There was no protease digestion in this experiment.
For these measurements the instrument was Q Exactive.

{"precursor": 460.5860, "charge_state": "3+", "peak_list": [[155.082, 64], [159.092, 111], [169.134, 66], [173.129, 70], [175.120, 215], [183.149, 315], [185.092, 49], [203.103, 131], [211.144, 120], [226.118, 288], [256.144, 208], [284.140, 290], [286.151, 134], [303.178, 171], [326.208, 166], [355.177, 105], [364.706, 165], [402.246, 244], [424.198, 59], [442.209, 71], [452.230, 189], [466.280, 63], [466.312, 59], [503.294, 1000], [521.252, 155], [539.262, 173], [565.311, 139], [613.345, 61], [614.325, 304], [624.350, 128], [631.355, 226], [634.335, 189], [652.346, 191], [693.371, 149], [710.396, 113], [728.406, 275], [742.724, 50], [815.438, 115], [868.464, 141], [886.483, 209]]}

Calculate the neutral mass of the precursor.
M = (m/z − 1.00728) × 3 = 1378.736 Da.

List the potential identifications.
LPPWASPQTVQR [0.99]

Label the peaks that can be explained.
159.09,imm. W
175.12,y1
183.15,a2
185.09,internal-SP
211.14,b2
226.12,internal-PQ
256.14,internal-PW-CO
284.14,internal-PW
286.15,y2-NH3
303.18,y2
355.18,internal-PWA
364.71,y6++
402.25,y3
442.21,internal-PWAS
452.23,internal-PPWA
503.29,y4
539.26,internal-PPWAS
565.31,b5
613.35,y5-H2O
614.33,y5-NH3
624.35,a6
631.36,y5
634.34,b6-H2O
652.35,b6
710.40,y6-H2O
728.41,y6
815.44,y7
868.46,y8-H2O
886.48,y8

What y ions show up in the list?
y1, y2, y3, y4, y5, y6, y7 and y8.

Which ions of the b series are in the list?
b2, b5 and b6.

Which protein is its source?
Lysosomal acid phosphatase (Acp2, P24638, Mus musculus), residues 220 to 231.